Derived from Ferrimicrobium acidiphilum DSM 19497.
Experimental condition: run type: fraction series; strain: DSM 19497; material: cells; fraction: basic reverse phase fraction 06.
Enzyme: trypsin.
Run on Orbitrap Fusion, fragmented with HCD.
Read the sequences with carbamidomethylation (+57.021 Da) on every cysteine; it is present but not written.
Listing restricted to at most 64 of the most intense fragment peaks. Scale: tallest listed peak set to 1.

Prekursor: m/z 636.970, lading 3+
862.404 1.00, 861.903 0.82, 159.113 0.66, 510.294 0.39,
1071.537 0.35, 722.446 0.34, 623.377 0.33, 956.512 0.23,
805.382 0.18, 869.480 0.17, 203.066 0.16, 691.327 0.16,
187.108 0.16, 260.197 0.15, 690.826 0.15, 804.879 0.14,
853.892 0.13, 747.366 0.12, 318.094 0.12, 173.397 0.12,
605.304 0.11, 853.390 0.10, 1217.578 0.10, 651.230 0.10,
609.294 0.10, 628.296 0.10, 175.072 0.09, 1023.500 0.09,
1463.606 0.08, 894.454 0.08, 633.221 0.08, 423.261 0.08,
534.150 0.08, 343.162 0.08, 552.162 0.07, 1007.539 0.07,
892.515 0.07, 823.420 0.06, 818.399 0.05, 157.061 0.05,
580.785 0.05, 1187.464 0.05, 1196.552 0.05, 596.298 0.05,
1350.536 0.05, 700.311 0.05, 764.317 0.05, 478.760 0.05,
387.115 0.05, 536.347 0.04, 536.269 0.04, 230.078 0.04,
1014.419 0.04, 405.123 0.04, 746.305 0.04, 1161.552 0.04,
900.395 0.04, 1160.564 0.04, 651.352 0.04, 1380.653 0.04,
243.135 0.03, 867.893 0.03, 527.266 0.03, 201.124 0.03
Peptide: SVNDLYGHEAGDDYLIK (prob. 98%)
Theoretical neutral mass: 1907.8901 Da | Explained intensity: 52% | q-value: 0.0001 | Protein match: Response regulator PleD (pleD, A0A0D8FRH8) | Protein positions: 208-224 | Observed mass: 1907.888 Da
Fragment assignments: 862.404 y15++ M+1, 861.903 y15++, 159.113 a2+, 805.382 y14++ M+1, 691.327 y12++ M+1, 187.108 b2+, 260.197 y2+, 690.826 y12++, 804.879 y14++, 853.892 y15-NH3++ M+1, 747.366 y13++, 853.390 y15-NH3++, 1217.578 y11+, 609.294 y11++, 1023.500 y9+, 894.454 y8+, 343.162 int. NDL, 823.420 y7+, 580.785 y10++, 536.347 y4+, 1160.564 y10+, 1380.653 y12+